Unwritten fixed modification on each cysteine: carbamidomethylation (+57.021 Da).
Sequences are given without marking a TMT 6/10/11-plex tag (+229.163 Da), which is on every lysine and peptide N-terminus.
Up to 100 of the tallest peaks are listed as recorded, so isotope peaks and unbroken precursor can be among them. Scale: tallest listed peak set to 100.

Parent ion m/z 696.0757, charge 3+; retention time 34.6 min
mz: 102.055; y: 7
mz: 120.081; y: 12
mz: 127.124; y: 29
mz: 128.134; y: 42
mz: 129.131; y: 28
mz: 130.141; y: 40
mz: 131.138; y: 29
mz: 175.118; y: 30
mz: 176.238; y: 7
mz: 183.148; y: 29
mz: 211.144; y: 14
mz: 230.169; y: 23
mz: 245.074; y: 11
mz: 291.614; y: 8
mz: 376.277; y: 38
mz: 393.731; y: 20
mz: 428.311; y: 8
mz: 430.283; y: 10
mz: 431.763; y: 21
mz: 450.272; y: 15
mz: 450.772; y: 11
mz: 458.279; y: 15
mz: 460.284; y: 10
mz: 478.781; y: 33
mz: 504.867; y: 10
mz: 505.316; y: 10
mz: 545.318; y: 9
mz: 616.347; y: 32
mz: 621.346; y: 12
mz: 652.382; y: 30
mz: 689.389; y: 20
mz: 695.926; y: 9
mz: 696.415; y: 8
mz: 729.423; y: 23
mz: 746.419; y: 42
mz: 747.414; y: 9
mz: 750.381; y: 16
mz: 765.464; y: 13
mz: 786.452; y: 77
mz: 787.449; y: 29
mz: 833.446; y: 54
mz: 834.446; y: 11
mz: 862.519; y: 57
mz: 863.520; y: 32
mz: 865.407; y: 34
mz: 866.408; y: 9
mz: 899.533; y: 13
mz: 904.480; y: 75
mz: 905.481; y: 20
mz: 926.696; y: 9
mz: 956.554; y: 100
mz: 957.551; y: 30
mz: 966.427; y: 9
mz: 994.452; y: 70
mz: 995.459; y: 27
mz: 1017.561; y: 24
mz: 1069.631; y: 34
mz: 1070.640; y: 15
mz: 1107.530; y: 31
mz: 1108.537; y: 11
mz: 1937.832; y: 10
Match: SLN(deam)ALGLGLIASGGTATALR
Conf.: high
Also possible: none in contention
PTMs: deamidation on N3
Calculated monoisotopic mass: 2085.1997 Da
Precursor mass error: +2.7 ppm
Cleavages seen: 13 of 19
Residues the ladder does not order: S1-L2, N3-A4, G14-A16, T17-L19
Peaks accounted for: 127.124 = reporter ion, 128.134 = reporter ion, 129.131 = reporter ion, 130.141 = reporter ion, 131.138 = reporter ion, 175.118 = y_1+, 230.169 = intact tag, 430.283 = b_2+, 460.284 = y_4+, 616.347 = b_4+, 689.389 = y_7+, 729.423 = b_5+, 746.419 = y_8+, 786.452 = b_6+, 787.449 = b_6+ 13C, 833.446 = y_9+, 834.446 = y_9+ 13C, 899.533 = b_7+, 904.480 = y_10+, 905.481 = y_10+ 13C, 956.554 = b_8+, 957.551 = b_8+ 13C, 1017.561 = y_11+, 1069.631 = b_9+, 1070.640 = b_9+ 13C

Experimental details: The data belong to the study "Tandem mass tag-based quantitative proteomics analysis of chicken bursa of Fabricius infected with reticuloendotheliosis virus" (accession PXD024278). The sample derives from Gallus gallus. Sample conditions: strain: specific-pathogen-free chicken; material: bursa of Fabricius; fraction: 5. Protease used: trypsin. Precursors were fragmented using HCD; instrument: Q Exactive Plus.